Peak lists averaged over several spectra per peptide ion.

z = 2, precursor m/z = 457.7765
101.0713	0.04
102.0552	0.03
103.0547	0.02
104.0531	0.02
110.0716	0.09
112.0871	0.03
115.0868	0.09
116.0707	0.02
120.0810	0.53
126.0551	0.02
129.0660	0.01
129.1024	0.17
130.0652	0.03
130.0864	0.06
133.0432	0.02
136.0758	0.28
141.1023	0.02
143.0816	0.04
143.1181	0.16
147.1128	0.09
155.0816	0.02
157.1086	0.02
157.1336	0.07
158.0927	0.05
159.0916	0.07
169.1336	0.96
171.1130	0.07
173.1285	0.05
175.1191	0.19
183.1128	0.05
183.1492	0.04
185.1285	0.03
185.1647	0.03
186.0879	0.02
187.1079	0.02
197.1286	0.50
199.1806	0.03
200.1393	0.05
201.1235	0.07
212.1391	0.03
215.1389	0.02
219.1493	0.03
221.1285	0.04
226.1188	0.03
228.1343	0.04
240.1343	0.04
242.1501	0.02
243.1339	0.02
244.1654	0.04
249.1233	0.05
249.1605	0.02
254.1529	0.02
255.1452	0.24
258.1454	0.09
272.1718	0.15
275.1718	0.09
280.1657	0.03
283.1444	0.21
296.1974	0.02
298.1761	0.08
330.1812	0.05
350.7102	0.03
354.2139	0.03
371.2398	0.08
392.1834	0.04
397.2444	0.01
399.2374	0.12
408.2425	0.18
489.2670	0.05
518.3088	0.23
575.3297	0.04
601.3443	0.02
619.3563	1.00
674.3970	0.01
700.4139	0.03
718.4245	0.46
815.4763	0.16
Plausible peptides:
#1 VPVTFVPR (firm)
Modifications: none; Formula: C44H71N11O10; Calculated monoisotopic mass: 913.5385 Da; Explained intensity: 68%; Protein: HTH-type transcriptional regulator DctR (dctR, P37195); Residues: 84-91; Taxon: Escherichia coli
Ions assigned:
- y(5), 619.3563
- a(2), 169.1336
- F immonium, 120.0810
- b(2), 197.1286
- y(6), 718.4245
- y(2)-NH3, 255.1452
- y(4), 518.3088
- y(1), 175.1191
- y(7)^2, 408.2425
- y(7), 815.4763
- y(2), 272.1718
- y(7)-H2O^2, 399.2374
- y(3), 371.2398
- internal-PVT, 298.1761
- internal-VT, 201.1235
- internal-TF, 249.1233
- internal-VT-H2O, 183.1128
- y(1)-NH3, 158.0927
- internal-VT-CO, 173.1285
- internal-TF-CO, 221.1285
- R-NH3 immonium, 112.0871
- y(6)-H2O, 700.4139
- internal-PVT-H2O, 280.1657
- y(6)-H2O^2, 350.7102
- y(3)-NH3, 354.2139
- y(5)-H2O, 601.3443
- b(3), 296.1974
- y(1)-H2O, 157.1086
- b(4), 397.2444

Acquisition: Sample source (organism): Escherichia coli. Acquired with HCD fragmentation.